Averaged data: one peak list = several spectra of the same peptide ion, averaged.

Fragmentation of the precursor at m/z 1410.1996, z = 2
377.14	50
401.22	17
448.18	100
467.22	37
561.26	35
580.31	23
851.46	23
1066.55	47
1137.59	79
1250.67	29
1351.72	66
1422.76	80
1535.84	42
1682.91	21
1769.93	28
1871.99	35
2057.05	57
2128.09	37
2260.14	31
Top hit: DFNALMAGETSFLATLANTSALLYER
Reliability: 99%
Modifications: none
Elemental formula: C125H195N31O41S
Calculated monoisotopic mass: 2818.3847 Da
Matched intensity: 90%
Bonds covered: 16 of 25
Source protein: Free methionine-R-sulfoxide reductase (msrC, P76270)
Residues: 13-38
Organism: Escherichia coli
Order not fixed by the main ion series: D1-N3, G8-T10, N18-T19, S20-L22, Y24-R26
Ion assignments: b3 at 377.14, b4 at 448.18, y3 at 467.22, b5 at 561.26, y4 at 580.31, y7 at 851.46, y9 at 1066.55, y10 at 1137.59, y11 at 1250.67, y12 at 1351.72, y13 at 1422.76, y14 at 1535.84, y15 at 1682.91, y16 at 1769.93, y19 at 2057.05, y20 at 2128.09

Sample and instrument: The material is from Escherichia coli. The method of fragmentation was HCD.